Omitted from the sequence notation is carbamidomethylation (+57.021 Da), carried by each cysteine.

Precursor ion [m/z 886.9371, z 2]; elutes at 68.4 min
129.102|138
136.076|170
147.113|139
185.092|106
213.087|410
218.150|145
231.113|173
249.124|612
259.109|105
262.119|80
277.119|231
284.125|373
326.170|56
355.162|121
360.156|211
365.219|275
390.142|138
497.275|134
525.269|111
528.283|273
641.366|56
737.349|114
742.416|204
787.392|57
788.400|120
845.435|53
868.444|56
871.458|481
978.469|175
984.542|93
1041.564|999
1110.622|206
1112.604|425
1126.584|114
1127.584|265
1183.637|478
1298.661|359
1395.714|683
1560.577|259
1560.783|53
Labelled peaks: 147.113 [y1], 218.150 [y2], 365.219 [y3], 528.283 [y4], 641.366 [y5], 742.416 [y6], 871.458 [y7], 984.542 [y8], 1041.564 [y9], 1112.604 [y10], 1183.637 [y11], 1298.661 [y12], 1395.714 [y13], 277.119 [b2], 129.102 [y1-H2O], 259.109 [b2-H2O], 360.156 [b3-H2O], 249.124 [a2], 185.092 [PD-CO internal], 213.087 [PD internal], 284.125 [PDA internal], 355.162 [PDAA internal], 525.269 [TLYF internal], 136.076 [immonium Y]
First choice: EFTPDAAGIETLYFAK
Conf.: 90%
PTMs: none; Chemical formula: C83H121N17O26; Backbone bonds with an ion: 14 of 15; Neutral mass: 1771.860 Da; Residues whose order the peaks leave open: E1-F2

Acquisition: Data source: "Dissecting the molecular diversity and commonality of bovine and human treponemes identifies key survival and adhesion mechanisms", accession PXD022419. Sample conditions: organism: Treponema phagedenis; material: cell pellet. The peptides result from digestion with trypsin. Data acquired on Q Exactive.